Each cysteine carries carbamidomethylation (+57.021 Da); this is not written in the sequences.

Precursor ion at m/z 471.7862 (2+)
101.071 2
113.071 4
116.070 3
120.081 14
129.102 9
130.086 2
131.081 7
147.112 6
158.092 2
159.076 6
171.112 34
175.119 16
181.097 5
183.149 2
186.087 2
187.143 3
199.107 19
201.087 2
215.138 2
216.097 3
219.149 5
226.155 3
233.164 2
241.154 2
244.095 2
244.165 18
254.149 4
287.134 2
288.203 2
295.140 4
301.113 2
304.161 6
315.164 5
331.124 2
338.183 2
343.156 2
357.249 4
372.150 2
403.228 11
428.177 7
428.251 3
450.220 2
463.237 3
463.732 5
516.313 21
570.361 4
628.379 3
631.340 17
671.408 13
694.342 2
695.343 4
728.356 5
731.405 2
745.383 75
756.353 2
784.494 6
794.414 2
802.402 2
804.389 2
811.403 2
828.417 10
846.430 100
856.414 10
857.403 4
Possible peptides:
1. GTLTNVLPK (strong)
Modifications: none
Calculated monoisotopic mass: 941.5546 Da
Bonds covered: 6 of 8
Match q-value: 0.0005
Ion assignments:
129.10,y1-H2O
130.09,y1-NH3
131.08,a2
147.11,y1
159.08,b2
226.16,y2-H2O
244.17,y2
254.15,b3-H2O
357.25,y3
570.36,y5
671.41,y6
784.49,y7

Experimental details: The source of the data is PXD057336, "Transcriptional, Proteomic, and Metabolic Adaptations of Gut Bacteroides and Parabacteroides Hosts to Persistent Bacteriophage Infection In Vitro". Cleaved with trypsin. Fragmentation by HCD; spectra measured on Orbitrap Exploris 480.